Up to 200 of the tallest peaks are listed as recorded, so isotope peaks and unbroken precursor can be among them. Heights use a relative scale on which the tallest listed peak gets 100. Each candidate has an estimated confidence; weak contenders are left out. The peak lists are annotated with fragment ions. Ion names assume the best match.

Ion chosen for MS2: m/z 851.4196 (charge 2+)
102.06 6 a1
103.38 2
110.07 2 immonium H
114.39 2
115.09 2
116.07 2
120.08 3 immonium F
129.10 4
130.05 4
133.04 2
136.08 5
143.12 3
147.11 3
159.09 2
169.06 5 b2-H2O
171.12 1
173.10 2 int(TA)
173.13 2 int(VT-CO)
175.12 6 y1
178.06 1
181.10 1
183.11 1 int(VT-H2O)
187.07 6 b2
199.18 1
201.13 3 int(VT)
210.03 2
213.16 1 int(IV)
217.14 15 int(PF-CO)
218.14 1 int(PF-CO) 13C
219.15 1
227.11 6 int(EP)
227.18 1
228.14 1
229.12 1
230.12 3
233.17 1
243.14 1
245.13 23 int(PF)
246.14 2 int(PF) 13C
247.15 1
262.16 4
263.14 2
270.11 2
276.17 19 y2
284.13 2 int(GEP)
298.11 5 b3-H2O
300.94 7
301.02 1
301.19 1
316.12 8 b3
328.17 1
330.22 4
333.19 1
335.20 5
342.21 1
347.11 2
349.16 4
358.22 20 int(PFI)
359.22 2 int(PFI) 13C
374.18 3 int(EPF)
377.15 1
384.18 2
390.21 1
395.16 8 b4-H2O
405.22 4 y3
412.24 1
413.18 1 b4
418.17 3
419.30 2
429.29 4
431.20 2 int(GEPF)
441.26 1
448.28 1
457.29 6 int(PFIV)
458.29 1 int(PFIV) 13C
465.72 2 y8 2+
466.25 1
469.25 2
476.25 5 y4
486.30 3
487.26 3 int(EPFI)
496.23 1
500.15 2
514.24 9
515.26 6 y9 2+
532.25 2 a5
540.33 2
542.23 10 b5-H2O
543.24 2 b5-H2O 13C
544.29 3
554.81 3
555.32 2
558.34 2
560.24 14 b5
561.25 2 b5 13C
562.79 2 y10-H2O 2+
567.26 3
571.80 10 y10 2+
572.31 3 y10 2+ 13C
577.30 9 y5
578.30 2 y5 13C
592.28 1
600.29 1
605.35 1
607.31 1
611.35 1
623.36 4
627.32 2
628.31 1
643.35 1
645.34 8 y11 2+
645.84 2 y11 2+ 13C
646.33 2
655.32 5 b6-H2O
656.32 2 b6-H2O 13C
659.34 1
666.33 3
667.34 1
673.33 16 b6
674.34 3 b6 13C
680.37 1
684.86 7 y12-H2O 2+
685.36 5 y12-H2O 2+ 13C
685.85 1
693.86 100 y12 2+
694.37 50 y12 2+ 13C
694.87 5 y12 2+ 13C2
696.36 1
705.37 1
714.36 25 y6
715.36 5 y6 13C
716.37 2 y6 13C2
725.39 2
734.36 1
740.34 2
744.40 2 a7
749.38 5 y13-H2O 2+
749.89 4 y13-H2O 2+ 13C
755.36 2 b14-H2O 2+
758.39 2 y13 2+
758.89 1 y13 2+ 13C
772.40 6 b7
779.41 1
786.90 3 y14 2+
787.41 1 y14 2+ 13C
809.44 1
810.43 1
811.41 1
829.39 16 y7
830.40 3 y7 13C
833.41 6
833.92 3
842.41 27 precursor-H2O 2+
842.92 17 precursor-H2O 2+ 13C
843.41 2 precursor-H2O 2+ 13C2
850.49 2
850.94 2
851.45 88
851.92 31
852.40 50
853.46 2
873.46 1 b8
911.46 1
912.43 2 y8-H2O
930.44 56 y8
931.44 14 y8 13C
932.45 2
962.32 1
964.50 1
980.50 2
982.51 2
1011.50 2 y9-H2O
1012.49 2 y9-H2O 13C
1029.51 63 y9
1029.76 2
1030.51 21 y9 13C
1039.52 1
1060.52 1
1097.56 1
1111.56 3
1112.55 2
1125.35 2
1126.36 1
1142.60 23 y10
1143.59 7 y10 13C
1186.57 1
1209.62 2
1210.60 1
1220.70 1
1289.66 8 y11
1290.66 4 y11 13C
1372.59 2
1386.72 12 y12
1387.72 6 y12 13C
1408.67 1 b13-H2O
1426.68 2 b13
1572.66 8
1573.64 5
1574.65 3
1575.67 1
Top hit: EGEPFIVTDHTAETR - 0.99
Mods: none | Theoretical neutral mass: 1700.8006 Da | Precursor mass error: +14.1 ppm | Matched intensity: 66%

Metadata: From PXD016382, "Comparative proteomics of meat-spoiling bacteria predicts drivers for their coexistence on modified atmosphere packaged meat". Conditions of this sample: material: bacterial cells; medium: meat simulation medium; time: exponential growth phase. The digesting enzyme was trypsin. Mass spectrometer Q Exactive HF-X, fragmentation HCD.